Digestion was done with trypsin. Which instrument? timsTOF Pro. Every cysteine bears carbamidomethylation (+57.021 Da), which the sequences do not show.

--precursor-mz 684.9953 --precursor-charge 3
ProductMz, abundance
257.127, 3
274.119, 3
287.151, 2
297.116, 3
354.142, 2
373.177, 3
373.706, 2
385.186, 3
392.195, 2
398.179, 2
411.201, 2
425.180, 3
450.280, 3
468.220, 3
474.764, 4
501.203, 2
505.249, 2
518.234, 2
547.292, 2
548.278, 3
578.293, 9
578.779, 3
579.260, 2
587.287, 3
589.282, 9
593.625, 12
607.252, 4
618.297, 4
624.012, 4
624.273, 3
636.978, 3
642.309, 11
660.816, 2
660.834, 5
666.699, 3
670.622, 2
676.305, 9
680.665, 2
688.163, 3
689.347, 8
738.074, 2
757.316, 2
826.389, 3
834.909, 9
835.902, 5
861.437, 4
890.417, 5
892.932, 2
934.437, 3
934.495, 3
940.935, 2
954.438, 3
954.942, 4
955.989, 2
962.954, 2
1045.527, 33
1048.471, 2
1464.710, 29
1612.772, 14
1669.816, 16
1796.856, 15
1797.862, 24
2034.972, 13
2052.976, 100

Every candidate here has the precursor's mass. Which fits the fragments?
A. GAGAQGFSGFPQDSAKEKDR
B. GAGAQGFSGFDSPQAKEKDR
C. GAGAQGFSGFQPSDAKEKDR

Answer C: GAGAQGFSGFQPSDAKEKDR. The number of matched b and y ions is 14 for A, 14 for B and 16 for C.

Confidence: 0.99
Assigned peaks:
- b4, 257.127
- y6²⁺, 373.706
- b5, 385.186
- b6-NH3, 425.180
- y4, 547.292
- y10-H2O²⁺, 578.293
- y10-NH3²⁺, 578.779
- y10²⁺, 587.287
- b7, 589.282
- y18³⁺, 642.309
- y11²⁺, 660.834
- b8, 676.305
- y12²⁺, 689.347
- y15-NH3²⁺, 826.389
- y15²⁺, 834.909
- y7, 861.437
- y16-NH3²⁺, 890.417
- y17²⁺, 934.437
- y18-NH3²⁺, 954.438
- y18-NH3²⁺ iso1, 954.942
- y18²⁺, 962.954
- y9, 1045.527
- y13, 1464.710
- y16, 1796.856
- y16 iso1, 1797.862
- p, 2052.976